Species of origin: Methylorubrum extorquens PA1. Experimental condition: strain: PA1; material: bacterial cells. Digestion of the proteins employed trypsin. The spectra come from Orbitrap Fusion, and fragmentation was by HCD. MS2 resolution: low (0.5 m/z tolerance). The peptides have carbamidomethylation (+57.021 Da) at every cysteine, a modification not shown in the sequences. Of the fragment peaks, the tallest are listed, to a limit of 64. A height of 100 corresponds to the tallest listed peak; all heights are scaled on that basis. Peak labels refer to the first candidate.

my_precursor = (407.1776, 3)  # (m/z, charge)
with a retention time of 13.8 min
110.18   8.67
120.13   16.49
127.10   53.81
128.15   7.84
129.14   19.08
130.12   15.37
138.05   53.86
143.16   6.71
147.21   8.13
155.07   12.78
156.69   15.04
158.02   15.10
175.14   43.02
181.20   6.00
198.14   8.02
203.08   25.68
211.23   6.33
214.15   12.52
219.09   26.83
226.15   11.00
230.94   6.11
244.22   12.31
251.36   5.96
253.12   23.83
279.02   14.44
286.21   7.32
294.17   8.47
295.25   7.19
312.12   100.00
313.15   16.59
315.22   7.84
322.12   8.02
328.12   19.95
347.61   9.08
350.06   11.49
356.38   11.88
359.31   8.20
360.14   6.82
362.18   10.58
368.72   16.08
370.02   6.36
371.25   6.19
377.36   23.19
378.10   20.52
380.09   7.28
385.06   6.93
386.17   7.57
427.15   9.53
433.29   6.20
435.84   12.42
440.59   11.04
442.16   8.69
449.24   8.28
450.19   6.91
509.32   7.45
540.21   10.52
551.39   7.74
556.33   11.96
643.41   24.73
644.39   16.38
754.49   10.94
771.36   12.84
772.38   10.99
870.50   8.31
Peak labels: 175.14 = y1+ +R | 312.12 = y2+ +H | 156.69 = y2++ | 427.15 = y3+ +D | 214.15 = y3++ | 556.33 = y4+ +E | 643.41 = y5+ +S | 771.36 = y6+ +Q | 386.17 = y6++ | 870.50 = y7+ +V | 435.84 = y7++ | 509.32 = y8++ +M[Oxidation] | 203.08 = b2+ +AM | 350.06 = b3+ +M[Oxidation] | 449.24 = b4+ +V | 294.17 = y2-H2O+ | 322.12 = a3+ or y5++ | 110.18 = immonium H
Likeliest peptide: AMM[Oxidation]VQSEDHR
How sure: 0.80
Runners-up: AM[Oxidation]MVQSEDHR (0.15)
The site of the modification is ambiguous.
From protein: Serine--glyoxylate aminotransferase (KEC54_10185, A0AAX3WMZ9); Organism: Methylorubrum extorquens; Neutral mass: 1218.511 Da